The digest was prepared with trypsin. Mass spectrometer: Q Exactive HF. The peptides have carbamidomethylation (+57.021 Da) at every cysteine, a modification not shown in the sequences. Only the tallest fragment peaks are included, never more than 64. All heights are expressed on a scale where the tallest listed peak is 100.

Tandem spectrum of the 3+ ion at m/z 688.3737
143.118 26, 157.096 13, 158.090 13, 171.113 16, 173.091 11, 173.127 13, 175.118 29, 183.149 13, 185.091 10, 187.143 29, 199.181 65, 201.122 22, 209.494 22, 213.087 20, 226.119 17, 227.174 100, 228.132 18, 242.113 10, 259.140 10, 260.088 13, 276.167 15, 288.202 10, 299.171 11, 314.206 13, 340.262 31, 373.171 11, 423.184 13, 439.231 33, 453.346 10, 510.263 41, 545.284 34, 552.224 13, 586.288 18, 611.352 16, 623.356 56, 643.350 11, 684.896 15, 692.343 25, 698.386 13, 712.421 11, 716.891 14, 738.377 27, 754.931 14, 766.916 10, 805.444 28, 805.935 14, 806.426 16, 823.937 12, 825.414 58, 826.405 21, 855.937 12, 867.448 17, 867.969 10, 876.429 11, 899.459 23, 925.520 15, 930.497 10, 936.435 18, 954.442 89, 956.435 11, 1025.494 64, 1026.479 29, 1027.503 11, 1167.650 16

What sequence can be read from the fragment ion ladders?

In neutral form, the 3+ precursor at m/z 688.3737 has a mass of 2062.099 Da.

The y ladder begins at 19.018 (water plus a proton) and is read from the C-terminus:
y1 175.118: +156.100 = R
y2 276.167: +101.049 = T
y3 439.231: +163.064 = Y
y4 510.263: +71.032 = A
y5 623.356: +113.093 = L/I
y6 738.377: +115.021 = D
y7 825.414: +87.037 = S
y8 954.442: +129.028 = E
y9 1025.494: +71.052 = A
Subtract the last y ion from the whole peptide (MH+): 1037.61 = a gap of unknown composition

The b series goes from the N-terminus, and its starting value is a proton (1.007):
b2 227.174: +226.167 = a mass that would fit L/I + L/I
b3 340.262: +113.088 = L/I
b4 453.346: +113.084 = L/I
b(n) 712.421: +259.075 = a gap of unknown composition
b(n) 925.520: +213.099 = a gap that fits N + V (order open)

The complement of y 1025.494 lies 113.10 from b 925.520: L/I

Result: {226.167}LL{259.075}{213.099}LAESDLAYTR, incomplete where a mass is shown. I and L are not distinguished.

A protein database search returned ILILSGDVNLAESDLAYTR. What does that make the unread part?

226.167 = IL (calculated 226.168)
259.075 = SGD (calculated 259.080)
213.099 = VN (calculated 213.111)
The whole peptide comes to 2062.095 Da, against 2062.099 measured.

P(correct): 0.99
Explained peaks: 158.090: y1-NH3 | 173.127: internal LS-CO | 175.118: y1 | 199.181: a2 | 201.122: internal LS | 227.174: b2 | 228.132: internal NL | 259.140: y2-NH3 | 260.088: internal SGD | 276.167: y2 | 299.171: internal NLA | 314.206: internal ILS | 340.262: b3 | 373.171: internal LSGD | 439.231: y3 | 453.346: b4 | 510.263: y4 | 623.356: y5 | 712.421: b7 | 738.377: y6 | 825.414: y7 | 925.520: b9 | 936.435: y8-H2O | 954.442: y8 | 1025.494: y9